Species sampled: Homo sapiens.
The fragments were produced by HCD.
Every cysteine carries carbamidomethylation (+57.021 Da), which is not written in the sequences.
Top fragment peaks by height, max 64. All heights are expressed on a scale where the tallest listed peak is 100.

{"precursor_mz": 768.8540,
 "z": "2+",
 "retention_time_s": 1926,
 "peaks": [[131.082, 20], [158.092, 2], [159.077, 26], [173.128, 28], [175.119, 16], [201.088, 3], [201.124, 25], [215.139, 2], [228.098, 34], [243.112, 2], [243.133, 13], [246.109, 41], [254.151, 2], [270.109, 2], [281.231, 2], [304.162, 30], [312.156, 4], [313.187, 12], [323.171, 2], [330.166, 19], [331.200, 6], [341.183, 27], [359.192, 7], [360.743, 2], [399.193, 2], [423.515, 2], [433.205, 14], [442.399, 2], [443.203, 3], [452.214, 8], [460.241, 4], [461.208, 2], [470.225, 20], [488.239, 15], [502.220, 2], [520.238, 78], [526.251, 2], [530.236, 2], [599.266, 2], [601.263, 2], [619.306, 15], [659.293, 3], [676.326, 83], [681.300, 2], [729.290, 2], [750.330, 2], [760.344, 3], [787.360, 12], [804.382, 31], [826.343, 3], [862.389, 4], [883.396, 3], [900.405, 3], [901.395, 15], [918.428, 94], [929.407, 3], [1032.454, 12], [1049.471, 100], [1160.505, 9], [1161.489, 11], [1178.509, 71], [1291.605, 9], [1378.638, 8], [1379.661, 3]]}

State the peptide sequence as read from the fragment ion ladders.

The 2+ precursor at m/z 768.8540 corresponds to a neutral mass of 1535.693 Da.

y series from the C-terminal end, starting value H2O + H+ (19.018):
y1 175.119: +156.101 = R
y2 304.162: +129.043 = E
y3 433.205: +129.043 = E
y4 520.238: +87.033 = S
y5 619.306: +99.068 = V
y6 676.326: +57.020 = G
y7 804.382: +128.056 = Q
y8 918.428: +114.046 = N
y9 1049.471: +131.043 = M
y10 1178.509: +129.038 = E
y11 1291.605: +113.096 = L/I
y12 1378.638: +87.033 = S
Remaining mass between the last y ion and MH+: 158.06 = possibly A + S, or G + T (order not shown)

Beginning at a proton (1.007), read the b ions from the N-terminus:
b2 159.077: +158.070 = possibly A + S, or G + T (order not shown)
b3 246.109: +87.032 = S
b4 359.192: +113.083 = L/I
b5 488.239: +129.047 = E

Putting the steps together: <158.070>SLEMNQGVSEER. This is not a full sequence. L is written for L/I.

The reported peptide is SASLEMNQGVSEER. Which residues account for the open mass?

Gap 158.070 -> SA (158.069)
Peptide mass: 1535.689 Da (calculated).

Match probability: 99%
Labelled peaks: 131.082 a2, 158.092 y1-NH3, 159.077 b2, 173.128 int. SL-CO, 175.119 y1, 201.124 int. SL, 215.139 int. LE-CO, 228.098 b3-H2O, 243.112 int. NQ, 243.133 int. LE, 246.109 b3, 304.162 y2, 312.156 int. SLE-H2O, 330.166 int. SLE, 331.200 a4, 341.183 b4-H2O, 359.192 b4, 433.205 y3, 460.241 a5, 461.208 int. SLEM, 470.225 b5-H2O, 488.239 b5, 520.238 y4, 601.263 b6-H2O, 619.306 y5, 676.326 y6, 681.300 y12-NH3++, 760.344 parent-NH3++, 787.360 y7-NH3, 804.382 y7, 901.395 y8-NH3, 918.428 y8, 1049.471 y9, 1160.505 y10-H2O, 1161.489 y10-NH3, 1178.509 y10, 1291.605 y11, 1378.638 y12